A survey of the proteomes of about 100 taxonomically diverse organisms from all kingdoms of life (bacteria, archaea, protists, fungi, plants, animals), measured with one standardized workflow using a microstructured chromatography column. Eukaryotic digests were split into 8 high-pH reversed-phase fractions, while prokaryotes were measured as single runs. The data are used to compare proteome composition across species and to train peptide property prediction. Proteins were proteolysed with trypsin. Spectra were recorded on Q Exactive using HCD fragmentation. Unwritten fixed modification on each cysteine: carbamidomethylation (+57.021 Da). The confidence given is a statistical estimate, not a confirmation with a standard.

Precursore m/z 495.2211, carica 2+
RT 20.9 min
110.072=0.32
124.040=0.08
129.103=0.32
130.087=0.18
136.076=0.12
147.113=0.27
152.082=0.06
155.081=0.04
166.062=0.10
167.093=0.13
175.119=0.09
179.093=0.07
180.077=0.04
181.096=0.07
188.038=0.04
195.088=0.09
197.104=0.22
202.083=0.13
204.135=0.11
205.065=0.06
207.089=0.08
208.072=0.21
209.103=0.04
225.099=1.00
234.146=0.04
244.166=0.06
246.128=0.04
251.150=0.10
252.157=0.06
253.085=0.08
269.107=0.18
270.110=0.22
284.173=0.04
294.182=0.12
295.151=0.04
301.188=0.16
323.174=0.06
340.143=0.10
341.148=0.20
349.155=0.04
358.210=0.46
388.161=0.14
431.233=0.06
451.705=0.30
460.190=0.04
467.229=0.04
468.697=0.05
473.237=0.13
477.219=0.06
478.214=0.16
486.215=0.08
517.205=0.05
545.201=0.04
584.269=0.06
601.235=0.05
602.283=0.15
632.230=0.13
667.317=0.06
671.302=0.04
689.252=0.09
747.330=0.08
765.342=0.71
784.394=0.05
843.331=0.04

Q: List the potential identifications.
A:
#1 SHYEDGPGK (confidence 99%)

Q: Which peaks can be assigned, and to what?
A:
147.113,y(1)
204.135,y(2)
301.188,y(3)
358.210,y(4)
473.237,y(5)
602.283,y(6)
765.342,y(7)
451.705,y(8)++
225.099,b(2)
388.161,b(3)
517.205,b(4)
632.230,b(5)
689.252,b(6)
843.331,b(8)
129.103,y(1)-H2O
130.087,y(1)-NH3
584.269,y(6)-H2O
747.330,y(7)-H2O
207.089,b(2)-H2O
197.104,a(2)
486.215,prec-H2O++
155.081,internal GP
270.110,internal DGP
545.201,internal HYED
110.072,imm. H
136.076,imm. Y